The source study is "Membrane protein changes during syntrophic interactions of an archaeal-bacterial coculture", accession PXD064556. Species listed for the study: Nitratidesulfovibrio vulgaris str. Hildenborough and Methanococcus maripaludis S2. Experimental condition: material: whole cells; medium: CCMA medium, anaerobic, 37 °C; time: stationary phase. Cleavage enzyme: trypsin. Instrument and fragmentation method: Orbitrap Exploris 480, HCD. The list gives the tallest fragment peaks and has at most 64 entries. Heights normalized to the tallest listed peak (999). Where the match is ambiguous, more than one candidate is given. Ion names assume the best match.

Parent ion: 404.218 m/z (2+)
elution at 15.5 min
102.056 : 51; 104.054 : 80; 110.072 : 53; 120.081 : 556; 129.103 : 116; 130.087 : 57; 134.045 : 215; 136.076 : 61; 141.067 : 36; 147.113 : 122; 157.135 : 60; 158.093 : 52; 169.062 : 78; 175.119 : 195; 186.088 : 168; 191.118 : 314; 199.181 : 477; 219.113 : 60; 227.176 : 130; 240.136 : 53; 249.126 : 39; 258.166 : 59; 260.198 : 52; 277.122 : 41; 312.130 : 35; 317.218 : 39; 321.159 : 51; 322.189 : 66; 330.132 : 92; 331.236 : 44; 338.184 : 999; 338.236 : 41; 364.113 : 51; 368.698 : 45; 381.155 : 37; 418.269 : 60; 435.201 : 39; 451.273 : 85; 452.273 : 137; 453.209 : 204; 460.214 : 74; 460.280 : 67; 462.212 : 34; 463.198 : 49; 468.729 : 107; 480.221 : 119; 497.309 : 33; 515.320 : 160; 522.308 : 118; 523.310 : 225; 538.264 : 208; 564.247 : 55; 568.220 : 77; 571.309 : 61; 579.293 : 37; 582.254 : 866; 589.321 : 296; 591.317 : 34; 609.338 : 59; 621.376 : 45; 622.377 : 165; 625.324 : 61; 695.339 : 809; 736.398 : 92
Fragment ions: 102.06 (Imm-E); 120.08 (Imm-F); 129.10 (y1-H2O); 130.09 (y1-NH3); 147.11 (y1); 191.12 (a2); 219.11 (b2); 260.20 (y2); 331.24 (y3); 368.70 (y6^2); 460.28 (y4); 571.31 (y5-H2O); 589.32 (y5); 736.40 (y6)
Leading candidate: AFEEAIK (prob. 0.95)
Molecular formula: C37H58N8O12 | Cleavages seen: 6 of 6 | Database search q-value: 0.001 | From protein: Large ribosomal subunit protein eL40 (rpl40e, P62026) | Protein's organism: Methanococcus maripaludis | Precursor neutral mass: 806.421 Da | Order not shown by the fragments: none